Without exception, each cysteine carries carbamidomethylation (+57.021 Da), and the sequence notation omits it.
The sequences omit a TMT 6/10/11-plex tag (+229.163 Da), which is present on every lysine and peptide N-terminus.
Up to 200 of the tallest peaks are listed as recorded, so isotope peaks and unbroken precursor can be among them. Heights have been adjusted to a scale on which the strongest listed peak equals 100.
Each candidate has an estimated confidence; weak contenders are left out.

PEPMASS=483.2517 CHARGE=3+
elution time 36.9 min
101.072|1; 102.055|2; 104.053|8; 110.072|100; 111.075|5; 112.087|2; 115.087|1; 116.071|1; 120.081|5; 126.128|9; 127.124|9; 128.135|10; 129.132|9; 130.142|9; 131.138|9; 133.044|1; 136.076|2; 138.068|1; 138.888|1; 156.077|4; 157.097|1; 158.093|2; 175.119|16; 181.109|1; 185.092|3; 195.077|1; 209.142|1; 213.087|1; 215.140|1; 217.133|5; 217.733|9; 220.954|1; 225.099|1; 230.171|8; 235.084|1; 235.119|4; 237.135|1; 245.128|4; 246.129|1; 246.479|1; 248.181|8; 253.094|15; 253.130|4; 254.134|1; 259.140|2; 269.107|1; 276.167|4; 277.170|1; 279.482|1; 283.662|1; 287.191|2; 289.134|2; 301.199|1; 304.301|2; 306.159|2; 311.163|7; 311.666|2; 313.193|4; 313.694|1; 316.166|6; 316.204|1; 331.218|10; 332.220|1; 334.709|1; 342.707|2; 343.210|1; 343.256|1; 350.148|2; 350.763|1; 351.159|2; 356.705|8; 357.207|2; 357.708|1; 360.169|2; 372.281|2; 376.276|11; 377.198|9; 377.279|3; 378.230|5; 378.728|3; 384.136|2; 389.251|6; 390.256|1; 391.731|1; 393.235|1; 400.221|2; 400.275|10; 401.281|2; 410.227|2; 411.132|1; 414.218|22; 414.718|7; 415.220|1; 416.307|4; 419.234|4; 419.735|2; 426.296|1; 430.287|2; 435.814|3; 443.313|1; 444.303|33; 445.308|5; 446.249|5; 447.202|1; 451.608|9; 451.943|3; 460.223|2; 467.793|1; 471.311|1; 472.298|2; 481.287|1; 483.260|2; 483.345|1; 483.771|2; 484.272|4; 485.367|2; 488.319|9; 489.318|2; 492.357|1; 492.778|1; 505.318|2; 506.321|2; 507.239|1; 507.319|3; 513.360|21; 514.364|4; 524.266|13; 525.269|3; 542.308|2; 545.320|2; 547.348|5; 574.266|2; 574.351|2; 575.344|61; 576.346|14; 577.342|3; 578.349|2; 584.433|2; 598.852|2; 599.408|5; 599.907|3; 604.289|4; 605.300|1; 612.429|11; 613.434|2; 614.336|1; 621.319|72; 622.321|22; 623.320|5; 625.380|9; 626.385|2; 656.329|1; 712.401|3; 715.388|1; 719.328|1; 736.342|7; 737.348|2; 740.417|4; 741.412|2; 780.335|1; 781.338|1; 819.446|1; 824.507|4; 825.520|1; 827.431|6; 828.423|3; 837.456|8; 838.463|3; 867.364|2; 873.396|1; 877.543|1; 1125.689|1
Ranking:
  TIMHDPFAMR (firm, 99%)
Monoisotopic mass: 1446.7315 Da | Precursor mass error: +1.2 ppm | Measured neutral mass: 1446.733 Da
Identified fragments:
m/z 104.053: immonium M
m/z 110.072: immonium H
m/z 111.075: immonium H M+1
m/z 112.087: immonium R-NH3
m/z 120.081: immonium F
m/z 126.128: tag reporter
m/z 127.124: tag reporter
m/z 128.135: tag reporter
m/z 129.132: tag reporter
m/z 130.142: tag reporter
m/z 131.138: tag reporter
m/z 158.093: y1-NH3
m/z 175.119: y1
m/z 185.092: internal-DP-CO
m/z 213.087: internal-DP
m/z 217.133: internal-PF-CO
m/z 225.099: internal-HD-CO
m/z 230.171: cleaved tag
m/z 245.128: internal-PF
m/z 246.129: internal-PF M+1
m/z 253.094: internal-HD
m/z 269.107: internal-MH
m/z 289.134: y2-NH3
m/z 306.159: y2
m/z 311.163: y5++
m/z 311.666: y5++ M+1
m/z 316.166: internal-PFA
m/z 331.218: b1
m/z 332.220: b1 M+1
m/z 350.148: internal-HDP
m/z 356.705: b4++
m/z 357.207: b4++ M+1
m/z 357.708: b4++ M+2
m/z 360.169: y3-NH3
m/z 377.198: y3
m/z 384.136: internal-MHD
m/z 414.218: b5++
m/z 414.718: b5++ M+1
m/z 415.220: b5++ M+2
m/z 416.307: a2
m/z 426.296: b2-H2O
m/z 444.303: b2
m/z 445.308: b2 M+1
m/z 507.239: y4-NH3
m/z 524.266: y4
m/z 525.269: y4 M+1
m/z 547.348: a3
m/z 575.344: b3
m/z 576.346: b3 M+1
m/z 604.289: y5-NH3
m/z 621.319: y5
m/z 622.321: y5 M+1
m/z 623.320: y5 M+2
m/z 712.401: b4
m/z 736.342: y6
m/z 737.348: y6 M+1
m/z 827.431: b5

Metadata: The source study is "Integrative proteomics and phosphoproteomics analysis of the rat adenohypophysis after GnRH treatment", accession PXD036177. Sample source (organism): Rattus norvegicus. Sample conditions: material: adenohypophysis; multiplexed conditions: negative control and GnRH (gonadorelin) treated. The protein sample was treated with trypsin for digestion. Instrument = Q Exactive HF; fragmentation = HCD.